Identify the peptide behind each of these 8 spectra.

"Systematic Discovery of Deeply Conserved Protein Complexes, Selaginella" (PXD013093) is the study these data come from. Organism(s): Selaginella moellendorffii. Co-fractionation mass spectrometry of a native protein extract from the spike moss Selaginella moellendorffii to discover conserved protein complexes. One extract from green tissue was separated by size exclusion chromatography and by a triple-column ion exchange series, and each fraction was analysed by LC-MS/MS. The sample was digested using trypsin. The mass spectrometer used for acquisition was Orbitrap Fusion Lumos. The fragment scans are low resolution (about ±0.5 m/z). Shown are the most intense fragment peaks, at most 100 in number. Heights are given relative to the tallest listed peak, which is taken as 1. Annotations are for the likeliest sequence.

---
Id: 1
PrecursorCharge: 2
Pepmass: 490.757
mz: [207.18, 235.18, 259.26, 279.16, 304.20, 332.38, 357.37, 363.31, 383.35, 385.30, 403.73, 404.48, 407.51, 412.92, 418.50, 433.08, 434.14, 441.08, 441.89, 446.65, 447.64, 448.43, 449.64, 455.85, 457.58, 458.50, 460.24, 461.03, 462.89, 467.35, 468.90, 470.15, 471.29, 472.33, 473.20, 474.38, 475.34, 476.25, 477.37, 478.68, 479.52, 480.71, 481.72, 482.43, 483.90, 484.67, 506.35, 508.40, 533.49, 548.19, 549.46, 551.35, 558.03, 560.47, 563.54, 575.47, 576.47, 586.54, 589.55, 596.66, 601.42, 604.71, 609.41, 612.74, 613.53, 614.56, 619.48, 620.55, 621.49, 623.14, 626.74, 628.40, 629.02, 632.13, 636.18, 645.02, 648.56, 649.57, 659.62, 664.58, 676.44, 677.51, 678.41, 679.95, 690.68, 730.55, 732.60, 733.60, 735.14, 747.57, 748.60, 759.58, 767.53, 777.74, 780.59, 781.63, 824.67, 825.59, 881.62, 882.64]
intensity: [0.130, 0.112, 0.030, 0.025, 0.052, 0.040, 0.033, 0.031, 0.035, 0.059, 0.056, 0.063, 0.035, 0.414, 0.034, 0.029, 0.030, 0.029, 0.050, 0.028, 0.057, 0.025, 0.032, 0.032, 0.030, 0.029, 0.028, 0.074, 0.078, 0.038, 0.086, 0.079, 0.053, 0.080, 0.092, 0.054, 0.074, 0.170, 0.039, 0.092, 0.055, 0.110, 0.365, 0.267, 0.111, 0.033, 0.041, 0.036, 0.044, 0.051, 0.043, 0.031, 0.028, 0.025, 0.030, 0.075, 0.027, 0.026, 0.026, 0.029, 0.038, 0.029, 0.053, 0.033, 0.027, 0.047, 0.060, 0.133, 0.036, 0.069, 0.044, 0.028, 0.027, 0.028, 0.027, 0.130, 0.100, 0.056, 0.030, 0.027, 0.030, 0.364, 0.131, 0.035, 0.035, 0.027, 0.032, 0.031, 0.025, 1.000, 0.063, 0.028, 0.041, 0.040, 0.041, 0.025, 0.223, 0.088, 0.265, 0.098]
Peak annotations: y_4 (418.50) | y_5 +D (533.49) | y_6 +S (620.55) | y_7 +G (677.51) | y_8 +F (824.67) | y_8²⁺ (412.92) | y_9 +G (881.62) | b_6 (563.54) | b_7 +L (676.44) | b_8-H2O (759.58) | a_7 (648.56) | prec-H2O²⁺ (481.72) | y_6 isotope (621.49) | y_7 isotope (678.41) | y_8 isotope (825.59) | y_9 isotope (882.64)
Likeliest peptide: VGFGSDLTGK
Confidence: 99%
Could also be: none in contention
Modifications: none
Neutral mass: 979.499 Da
Order not shown by the fragments: T8-K10

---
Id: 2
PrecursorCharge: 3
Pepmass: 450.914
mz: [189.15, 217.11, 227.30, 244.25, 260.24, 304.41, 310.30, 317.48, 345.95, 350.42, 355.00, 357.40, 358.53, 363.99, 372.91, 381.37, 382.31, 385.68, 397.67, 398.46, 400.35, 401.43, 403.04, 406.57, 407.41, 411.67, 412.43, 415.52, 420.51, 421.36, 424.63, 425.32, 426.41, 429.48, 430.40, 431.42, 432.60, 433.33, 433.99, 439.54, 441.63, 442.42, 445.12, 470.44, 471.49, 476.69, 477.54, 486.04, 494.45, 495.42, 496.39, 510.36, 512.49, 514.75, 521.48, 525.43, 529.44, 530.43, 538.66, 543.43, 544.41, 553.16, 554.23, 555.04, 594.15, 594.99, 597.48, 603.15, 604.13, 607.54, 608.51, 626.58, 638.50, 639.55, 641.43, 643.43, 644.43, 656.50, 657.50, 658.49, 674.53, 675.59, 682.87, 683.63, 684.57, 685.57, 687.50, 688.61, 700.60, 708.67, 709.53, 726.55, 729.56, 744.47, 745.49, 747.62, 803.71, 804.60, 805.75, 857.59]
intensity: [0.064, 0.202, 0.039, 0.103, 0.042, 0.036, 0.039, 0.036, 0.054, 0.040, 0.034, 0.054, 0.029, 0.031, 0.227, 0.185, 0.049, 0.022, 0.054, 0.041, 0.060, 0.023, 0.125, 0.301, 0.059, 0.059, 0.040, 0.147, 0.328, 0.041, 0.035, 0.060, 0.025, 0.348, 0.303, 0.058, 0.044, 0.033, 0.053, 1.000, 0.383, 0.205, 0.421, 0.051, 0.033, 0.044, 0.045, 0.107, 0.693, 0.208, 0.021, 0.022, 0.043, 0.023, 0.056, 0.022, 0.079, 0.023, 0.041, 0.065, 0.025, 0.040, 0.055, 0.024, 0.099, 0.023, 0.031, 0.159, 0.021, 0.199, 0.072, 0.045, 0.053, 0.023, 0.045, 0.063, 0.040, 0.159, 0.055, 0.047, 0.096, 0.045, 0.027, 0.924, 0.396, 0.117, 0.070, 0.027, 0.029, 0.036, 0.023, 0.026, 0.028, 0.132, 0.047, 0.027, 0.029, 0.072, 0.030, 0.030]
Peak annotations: y_2 +YK (310.30) | y_3 +A (381.37) | y_4 +L (494.45) | y_5 +L (607.54) | b_4 (400.35) | b_5 +E (529.44) | b_6 +N (643.43) | b_7 +T (744.47) | b_7²⁺ (372.91) | b_8 +L (857.59) | b_8²⁺ (429.48) | b_9²⁺ +L (486.04) | y_7-H2O²⁺ (403.04) | b_8-H2O²⁺ (420.51) | b_11-H2O²⁺ (594.15) | b_11²⁺ or y_11-H2O²⁺ (603.15) | prec-H2O³⁺ (445.12) | b_4 isotope (401.43) | y_4 isotope (495.42) | b_5 isotope (530.43) | y_5 isotope (608.51) | b_7 isotope (745.49)
Likeliest peptide: KEAAENTLLAYK
Confidence: 99%
Could also be: none in contention
Modifications: none
Source protein: 14-3-3 domain-containing protein (SELMODRAFT_184464, D8R448)
Neutral mass: 1349.720 Da
Order not shown by the fragments: K1-A4, Y11-K12

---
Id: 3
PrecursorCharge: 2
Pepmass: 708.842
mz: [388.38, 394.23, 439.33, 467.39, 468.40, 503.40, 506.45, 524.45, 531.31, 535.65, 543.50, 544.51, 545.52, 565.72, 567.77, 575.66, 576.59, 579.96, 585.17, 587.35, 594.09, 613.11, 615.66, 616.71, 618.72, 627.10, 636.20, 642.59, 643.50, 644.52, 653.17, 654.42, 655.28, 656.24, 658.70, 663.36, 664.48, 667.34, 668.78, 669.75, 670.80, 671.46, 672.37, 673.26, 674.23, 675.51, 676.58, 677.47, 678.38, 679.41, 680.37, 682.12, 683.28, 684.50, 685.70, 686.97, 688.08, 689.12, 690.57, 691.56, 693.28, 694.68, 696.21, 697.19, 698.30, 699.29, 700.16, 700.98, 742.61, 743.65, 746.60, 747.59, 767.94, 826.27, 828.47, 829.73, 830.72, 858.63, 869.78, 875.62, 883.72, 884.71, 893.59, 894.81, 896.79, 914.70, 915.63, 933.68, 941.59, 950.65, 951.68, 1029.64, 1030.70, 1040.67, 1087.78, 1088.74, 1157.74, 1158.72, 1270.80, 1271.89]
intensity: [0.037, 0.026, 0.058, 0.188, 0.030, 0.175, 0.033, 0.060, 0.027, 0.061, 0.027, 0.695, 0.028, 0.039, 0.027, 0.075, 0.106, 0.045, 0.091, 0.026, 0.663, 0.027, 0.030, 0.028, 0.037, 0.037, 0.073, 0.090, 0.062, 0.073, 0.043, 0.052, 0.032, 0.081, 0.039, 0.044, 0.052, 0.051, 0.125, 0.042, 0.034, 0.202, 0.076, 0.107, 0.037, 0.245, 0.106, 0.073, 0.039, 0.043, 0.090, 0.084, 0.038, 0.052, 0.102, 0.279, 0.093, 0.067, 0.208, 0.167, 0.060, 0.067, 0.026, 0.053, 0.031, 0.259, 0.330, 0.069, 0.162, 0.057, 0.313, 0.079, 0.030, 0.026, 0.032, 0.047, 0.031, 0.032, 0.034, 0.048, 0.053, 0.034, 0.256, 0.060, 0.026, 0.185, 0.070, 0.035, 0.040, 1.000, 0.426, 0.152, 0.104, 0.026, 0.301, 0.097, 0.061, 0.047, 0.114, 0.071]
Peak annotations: y_3 +QLK (388.38) | y_4 +D (503.40) | y_6 +GD (675.51) | y_7 +A (746.60) | y_8 +F (893.59) | y_9 +G (950.65) | y_10 +H (1087.78) | y_10²⁺ (544.51) | y_11²⁺ +V (594.09) | b_4 (467.39) | b_5 +G (524.45) | b_6 +F (671.46) | b_7 +A (742.61) | b_9 +GD (914.70) | b_10 +D (1029.64) | b_11 +Q (1157.74) | b_12 +L (1270.80) | y_8-H2O (875.62) | y_11-H2O²⁺ (585.17) | b_5-H2O (506.45) | prec-H2O²⁺ (700.16) | b_4 isotope (468.40) | b_6 isotope (672.37) | y_6 isotope (676.58) | b_7 isotope (743.65) | y_7 isotope (747.59) | b_9 isotope (915.63) | y_9 isotope (951.68) | b_10 isotope (1030.70) | y_10 isotope (1088.74) | b_11 isotope (1158.72) | b_12 isotope (1271.89)
Likeliest peptide: TEVHGFAGDDQLK
Confidence: 99%
Could also be: none in contention
Modifications: none
Neutral mass: 1415.669 Da
Order not shown by the fragments: T1-E2, G8-D9

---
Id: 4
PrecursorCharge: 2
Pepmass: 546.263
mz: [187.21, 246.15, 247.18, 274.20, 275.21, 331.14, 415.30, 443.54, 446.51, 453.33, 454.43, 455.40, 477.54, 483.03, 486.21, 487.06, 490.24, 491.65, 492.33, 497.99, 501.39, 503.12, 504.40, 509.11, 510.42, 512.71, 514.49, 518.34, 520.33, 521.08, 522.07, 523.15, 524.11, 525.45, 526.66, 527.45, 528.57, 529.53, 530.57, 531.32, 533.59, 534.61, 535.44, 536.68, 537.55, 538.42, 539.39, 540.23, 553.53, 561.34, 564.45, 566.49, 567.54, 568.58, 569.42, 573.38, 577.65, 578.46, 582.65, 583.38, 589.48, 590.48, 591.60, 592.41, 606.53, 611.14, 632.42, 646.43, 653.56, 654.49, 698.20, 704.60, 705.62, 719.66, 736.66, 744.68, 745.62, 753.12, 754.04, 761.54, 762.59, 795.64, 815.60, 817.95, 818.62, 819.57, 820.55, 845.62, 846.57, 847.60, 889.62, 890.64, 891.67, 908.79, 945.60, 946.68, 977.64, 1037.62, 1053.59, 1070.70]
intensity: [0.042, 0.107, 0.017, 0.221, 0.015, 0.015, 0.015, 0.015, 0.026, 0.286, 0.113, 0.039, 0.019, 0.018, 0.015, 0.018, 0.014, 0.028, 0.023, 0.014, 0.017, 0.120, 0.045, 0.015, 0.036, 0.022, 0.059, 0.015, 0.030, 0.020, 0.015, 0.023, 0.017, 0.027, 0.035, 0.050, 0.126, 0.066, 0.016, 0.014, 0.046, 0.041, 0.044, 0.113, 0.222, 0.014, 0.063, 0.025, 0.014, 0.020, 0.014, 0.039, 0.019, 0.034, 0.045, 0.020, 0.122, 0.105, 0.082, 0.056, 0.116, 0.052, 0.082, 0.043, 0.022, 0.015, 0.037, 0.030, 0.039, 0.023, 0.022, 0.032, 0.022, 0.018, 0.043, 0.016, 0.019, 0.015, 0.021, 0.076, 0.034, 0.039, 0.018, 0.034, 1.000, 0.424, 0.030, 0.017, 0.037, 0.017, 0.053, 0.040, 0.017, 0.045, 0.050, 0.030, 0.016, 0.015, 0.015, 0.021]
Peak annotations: y_4 (492.33) | y_5 +P (589.48) | y_6 +D (704.60) | y_7 +G (761.54) | y_8 +G (818.62) | b_2 +SW (274.20) | b_8 (846.57) | b_9 +V (945.60) | y_2 or a_2 (246.15) | y_9²⁺ or b_5 (503.12) | prec-H2O²⁺ (537.55) | y_5 isotope (590.48) | y_7 isotope (762.59) | y_8 isotope (819.57) | b_8 isotope (847.60) | b_9 isotope (946.68)
Likeliest peptide: SWGGDPM[+15.9949]VVK
Confidence: 99%
Could also be: none in contention
Modifications: oxidation on M7
Source protein: Methyltransferase domain-containing protein (SELMODRAFT_86924, D8R816)
Neutral mass: 1090.511 Da
Order not shown by the fragments: S1-W2, M7-V8

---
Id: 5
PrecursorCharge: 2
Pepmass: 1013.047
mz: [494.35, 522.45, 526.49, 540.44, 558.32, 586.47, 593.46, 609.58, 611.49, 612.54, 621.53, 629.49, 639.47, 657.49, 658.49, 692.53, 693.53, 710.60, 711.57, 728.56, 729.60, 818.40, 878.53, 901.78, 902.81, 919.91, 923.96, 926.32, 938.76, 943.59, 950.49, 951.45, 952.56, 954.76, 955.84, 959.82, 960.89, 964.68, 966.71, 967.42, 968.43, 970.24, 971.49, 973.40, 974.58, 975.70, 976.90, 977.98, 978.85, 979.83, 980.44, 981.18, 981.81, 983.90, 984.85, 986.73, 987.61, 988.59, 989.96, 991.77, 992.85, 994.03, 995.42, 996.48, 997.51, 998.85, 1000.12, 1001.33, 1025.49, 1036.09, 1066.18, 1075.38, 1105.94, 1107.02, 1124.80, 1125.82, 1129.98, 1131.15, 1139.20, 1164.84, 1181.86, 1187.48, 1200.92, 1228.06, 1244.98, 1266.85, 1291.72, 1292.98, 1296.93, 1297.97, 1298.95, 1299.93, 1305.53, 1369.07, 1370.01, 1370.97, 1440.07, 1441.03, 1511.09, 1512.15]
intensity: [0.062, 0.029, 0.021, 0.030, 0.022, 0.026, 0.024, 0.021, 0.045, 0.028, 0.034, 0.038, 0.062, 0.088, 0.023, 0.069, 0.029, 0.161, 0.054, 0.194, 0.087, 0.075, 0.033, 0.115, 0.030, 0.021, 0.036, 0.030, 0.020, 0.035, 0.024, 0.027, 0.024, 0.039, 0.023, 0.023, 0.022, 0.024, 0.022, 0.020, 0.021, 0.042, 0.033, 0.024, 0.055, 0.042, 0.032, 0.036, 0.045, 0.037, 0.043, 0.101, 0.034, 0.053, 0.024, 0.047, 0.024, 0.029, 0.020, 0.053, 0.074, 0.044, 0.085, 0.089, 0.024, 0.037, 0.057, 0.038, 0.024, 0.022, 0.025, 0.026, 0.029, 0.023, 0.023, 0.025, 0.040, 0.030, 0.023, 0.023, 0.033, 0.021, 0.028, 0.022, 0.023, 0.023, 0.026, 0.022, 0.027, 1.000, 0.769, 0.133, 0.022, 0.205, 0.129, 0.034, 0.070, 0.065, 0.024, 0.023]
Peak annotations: y_8 (901.78) | y_10 +ID (1129.98) | y_11 +A (1200.92) | y_12 +P (1297.97) | y_13 +A (1369.07) | y_14 +A (1440.07) | y_15 +A (1511.09) | b_7 (586.47) | b_8 +A (657.49) | b_9 +A (728.56) | b_13 (1124.80) | b_9-H2O (710.60) | b_12-H2O (991.77) | b_8 isotope (658.49) | b_9-H2O isotope (711.57) | b_9 isotope (729.60) | y_8 isotope (902.81) | y_10 isotope (1131.15) | y_12 isotope (1298.95) | y_13 isotope (1370.01) | y_14 isotope (1441.03) | y_15 isotope (1512.15)
Likeliest peptide: AVTTAAAAAPAIDPTLQDSLK
Confidence: 90%
Could also be: none in contention
Modifications: none
Neutral mass: 2024.079 Da
Order not shown by the fragments: A1-A6, I12-D13, P14-K21

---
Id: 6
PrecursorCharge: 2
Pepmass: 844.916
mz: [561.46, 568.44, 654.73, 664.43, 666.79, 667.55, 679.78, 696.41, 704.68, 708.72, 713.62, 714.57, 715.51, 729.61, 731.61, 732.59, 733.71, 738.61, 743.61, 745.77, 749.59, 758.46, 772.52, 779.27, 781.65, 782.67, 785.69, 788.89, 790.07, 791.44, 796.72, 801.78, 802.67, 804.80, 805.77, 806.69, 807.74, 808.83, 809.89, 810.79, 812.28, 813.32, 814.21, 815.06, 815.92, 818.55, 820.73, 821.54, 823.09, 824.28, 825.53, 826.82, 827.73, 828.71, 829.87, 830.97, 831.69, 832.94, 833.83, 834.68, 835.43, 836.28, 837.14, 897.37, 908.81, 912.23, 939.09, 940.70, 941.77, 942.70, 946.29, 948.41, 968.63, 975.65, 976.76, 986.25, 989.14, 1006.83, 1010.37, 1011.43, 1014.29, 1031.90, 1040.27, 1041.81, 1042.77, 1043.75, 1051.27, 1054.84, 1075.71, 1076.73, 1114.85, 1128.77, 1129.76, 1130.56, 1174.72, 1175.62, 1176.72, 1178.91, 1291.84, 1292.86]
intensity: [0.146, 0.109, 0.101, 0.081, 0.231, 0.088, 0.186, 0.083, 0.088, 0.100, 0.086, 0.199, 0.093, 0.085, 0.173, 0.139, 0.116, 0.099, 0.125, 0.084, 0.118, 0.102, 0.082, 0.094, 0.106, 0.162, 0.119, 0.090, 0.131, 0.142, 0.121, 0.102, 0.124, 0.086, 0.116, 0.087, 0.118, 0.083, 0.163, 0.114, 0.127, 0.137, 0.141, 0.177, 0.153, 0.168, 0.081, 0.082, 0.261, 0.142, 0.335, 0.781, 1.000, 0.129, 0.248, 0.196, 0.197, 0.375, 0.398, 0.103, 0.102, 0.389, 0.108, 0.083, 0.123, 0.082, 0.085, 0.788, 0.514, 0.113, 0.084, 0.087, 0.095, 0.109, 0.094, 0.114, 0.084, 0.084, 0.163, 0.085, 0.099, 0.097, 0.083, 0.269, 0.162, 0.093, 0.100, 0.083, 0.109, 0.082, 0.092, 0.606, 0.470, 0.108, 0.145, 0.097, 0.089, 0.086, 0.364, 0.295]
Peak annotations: y_8 (940.70) | y_9 +T (1041.81) | y_10 +S (1128.77) | y_11 +Y (1291.84) | b_5 (561.46) | b_7 +ST (749.59) | b_7-H2O (731.61) | prec-H2O²⁺ (836.28) | y_8 isotope (941.77) | y_9 isotope (1042.77) | y_10 isotope (1129.76) | y_11 isotope (1292.86)
Likeliest peptide: VNALYSTPSM[+15.9949]YLDAK
Confidence: 90%
Could also be: none in contention
Modifications: oxidation on M10
Neutral mass: 1687.817 Da
Order not shown by the fragments: V1-L4, P8-K15

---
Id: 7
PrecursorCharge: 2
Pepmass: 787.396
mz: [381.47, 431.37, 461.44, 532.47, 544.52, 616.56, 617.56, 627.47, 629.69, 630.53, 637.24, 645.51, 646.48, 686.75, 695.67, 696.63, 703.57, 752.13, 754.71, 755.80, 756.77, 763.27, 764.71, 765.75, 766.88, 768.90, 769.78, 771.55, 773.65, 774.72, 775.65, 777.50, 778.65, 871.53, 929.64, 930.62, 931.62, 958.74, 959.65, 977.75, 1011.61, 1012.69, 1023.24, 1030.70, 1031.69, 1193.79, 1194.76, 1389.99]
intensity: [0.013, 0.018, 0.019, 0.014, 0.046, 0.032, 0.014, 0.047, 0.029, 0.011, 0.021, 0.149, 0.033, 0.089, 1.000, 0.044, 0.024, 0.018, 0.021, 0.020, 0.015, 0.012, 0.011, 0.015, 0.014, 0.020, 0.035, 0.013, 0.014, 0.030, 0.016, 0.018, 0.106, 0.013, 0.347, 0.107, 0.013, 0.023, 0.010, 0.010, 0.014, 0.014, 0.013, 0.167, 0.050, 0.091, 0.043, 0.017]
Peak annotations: y_6 (616.56) | y_7 +S (703.57) | y_9 +PE (929.64) | y_10 +T (1030.70) | y_11 +Y (1193.79) | y_13²⁺ +PV (695.67) | b_5 (544.52) | b_6 +T (645.51) | b_9 +PES (958.74) | y_13-H2O²⁺ (686.75) | b_6-H2O (627.47) | prec-H2O²⁺ (778.65) | b_6 isotope (646.48) | y_9 isotope (930.62) | b_9 isotope (959.65) | y_10 isotope (1031.69) | y_11 isotope (1194.76)
Likeliest peptide: ALPVYTPESPGDATR
Confidence: 99%
Could also be: none in contention
Modifications: none
Neutral mass: 1572.777 Da
Order not shown by the fragments: A1-L2, P3-V4, P7-E8, P10-R15

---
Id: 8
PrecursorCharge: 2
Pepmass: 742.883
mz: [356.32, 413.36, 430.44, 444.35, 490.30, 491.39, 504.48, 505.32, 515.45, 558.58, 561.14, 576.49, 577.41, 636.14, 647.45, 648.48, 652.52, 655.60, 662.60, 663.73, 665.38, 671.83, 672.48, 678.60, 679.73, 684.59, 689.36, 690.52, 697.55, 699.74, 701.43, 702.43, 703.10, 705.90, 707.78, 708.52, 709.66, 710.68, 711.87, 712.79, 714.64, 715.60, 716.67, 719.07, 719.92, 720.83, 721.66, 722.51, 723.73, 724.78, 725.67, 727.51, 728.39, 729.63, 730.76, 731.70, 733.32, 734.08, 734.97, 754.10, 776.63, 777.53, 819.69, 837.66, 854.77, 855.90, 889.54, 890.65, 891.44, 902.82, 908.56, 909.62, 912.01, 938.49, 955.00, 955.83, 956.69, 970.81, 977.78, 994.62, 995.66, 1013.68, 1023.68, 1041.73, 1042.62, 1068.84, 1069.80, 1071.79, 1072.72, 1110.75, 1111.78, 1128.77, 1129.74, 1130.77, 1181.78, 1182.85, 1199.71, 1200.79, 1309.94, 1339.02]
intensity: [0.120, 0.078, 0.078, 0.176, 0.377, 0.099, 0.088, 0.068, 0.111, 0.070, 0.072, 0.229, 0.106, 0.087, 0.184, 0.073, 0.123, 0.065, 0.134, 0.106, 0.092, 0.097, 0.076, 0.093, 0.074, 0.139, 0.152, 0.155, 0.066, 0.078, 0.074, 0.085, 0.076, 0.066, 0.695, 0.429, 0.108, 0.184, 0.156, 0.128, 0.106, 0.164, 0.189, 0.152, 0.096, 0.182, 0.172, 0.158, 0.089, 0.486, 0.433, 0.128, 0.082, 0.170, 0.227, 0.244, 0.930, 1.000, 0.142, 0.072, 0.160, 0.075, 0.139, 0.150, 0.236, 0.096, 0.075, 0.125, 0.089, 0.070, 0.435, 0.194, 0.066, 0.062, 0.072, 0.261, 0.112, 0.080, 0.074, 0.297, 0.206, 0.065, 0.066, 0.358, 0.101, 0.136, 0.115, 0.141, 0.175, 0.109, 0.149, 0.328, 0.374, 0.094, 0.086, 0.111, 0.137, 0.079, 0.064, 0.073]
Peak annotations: y_4 (444.35) | y_5 +A (515.45) | y_6 +H (652.52) | y_8 +TT (854.77) | y_9 +T (955.83) | y_10 +L (1068.84) | b_9 (970.81) | b_10 +A (1041.73) | b_13 +PSL (1339.02) | y_8-NH3 (837.66) | y_12-NH3 (1309.94) | b_7-H2O (714.64) | b_10-H2O (1023.68) | a_10 (1013.68) | prec-H2O²⁺ (734.08) | y_8 isotope (855.90) | y_9 isotope (956.69) | b_10 isotope (1042.62) | y_10 isotope (1069.80)
Likeliest peptide: TGEELTTTHAPSLK
Confidence: 98%
Could also be: none in contention
Modifications: none
Neutral mass: 1483.751 Da
Order not shown by the fragments: T1-E4, P11-L13